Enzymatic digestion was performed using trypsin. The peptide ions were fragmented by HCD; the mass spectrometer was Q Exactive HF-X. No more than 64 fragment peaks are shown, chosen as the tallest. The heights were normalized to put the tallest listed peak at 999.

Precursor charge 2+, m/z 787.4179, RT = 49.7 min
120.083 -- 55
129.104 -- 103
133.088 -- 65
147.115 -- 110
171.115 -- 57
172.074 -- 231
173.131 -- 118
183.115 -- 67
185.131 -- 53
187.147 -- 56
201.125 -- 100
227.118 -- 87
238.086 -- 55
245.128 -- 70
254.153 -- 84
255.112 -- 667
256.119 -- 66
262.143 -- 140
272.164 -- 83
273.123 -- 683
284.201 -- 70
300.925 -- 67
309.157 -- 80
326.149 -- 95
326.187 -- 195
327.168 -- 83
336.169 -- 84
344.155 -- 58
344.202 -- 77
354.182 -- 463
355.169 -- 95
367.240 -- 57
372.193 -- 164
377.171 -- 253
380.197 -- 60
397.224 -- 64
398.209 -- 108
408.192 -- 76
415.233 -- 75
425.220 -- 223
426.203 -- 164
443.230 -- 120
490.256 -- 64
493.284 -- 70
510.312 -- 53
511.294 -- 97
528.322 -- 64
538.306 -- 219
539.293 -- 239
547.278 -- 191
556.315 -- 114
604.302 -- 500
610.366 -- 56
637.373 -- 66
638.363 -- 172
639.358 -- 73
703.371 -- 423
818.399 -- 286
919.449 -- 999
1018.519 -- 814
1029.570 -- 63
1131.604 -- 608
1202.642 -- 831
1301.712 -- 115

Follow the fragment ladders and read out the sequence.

Precursor m/z 787.4179, charge 2+, neutral mass 1572.821 Da.

With water plus a proton (19.018) as the starting point, the y ladder from the C-terminus reads:
y1 147.115: +128.097 = K
y2 262.143: +115.028 = D
y3 377.171: +115.028 = D
y4 490.256: +113.085 = L/I
y5 547.278: +57.022 = G
y6 604.302: +57.024 = G
y7 703.371: +99.069 = V
y8 818.399: +115.028 = D
y9 919.449: +101.050 = T
y10 1018.519: +99.070 = V
y11 1131.604: +113.085 = L/I
y12 1202.642: +71.038 = A
y13 1301.712: +99.070 = V
Remaining mass between the last y ion and MH+: 272.12 = residues not identified by this step

b ladder from the N-terminus, baseline proton = 1.007:
b2 172.074: +171.067 = possibly G + N
b3 273.123: +101.049 = T
b4 372.193: +99.070 = V
b5 443.230: +71.037 = A
b6 556.315: +113.085 = L/I

Together the steps give [171.067]TVALVTDVGGLDDK, with each open stretch written as its mass. Read L as L or I.

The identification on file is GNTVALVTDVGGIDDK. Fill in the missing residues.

171.067 Da is GN, whose residues add up to 171.064.
Total: 1572.800 Da calculated, 1572.821 Da from the precursor.

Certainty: 0.99
Explained peaks:
- 147.115: y1
- 262.143: y2
- 377.171: y3
- 490.256: y4
- 547.278: y5
- 604.302: y6
- 703.371: y7
- 818.399: y8
- 919.449: y9
- 1018.519: y10
- 1131.604: y11
- 1202.642: y12
- 1301.712: y13
- 172.074: b2
- 273.123: b3
- 372.193: b4
- 443.230: b5
- 556.315: b6
- 129.104: y1-H2O
- 255.112: b3-H2O
- 354.182: b4-H2O
- 355.169: b4-NH3
- 425.220: b5-H2O
- 426.203: b5-NH3
- 538.306: b6-H2O
- 539.293: b6-NH3
- 637.373: b7-H2O
- 638.363: b7-NH3
- 245.128: a3
- 415.233: a5
- 528.322: a6
- 171.115: int(VA)
- 173.131: int(TV-CO)
- 183.115: int(TV-H2O)
- 185.131: int(AL)
- 201.125: int(TV)
- 254.153: int(TVA-H2O)
- 272.164: int(TVA)
- 284.201: int(VAL)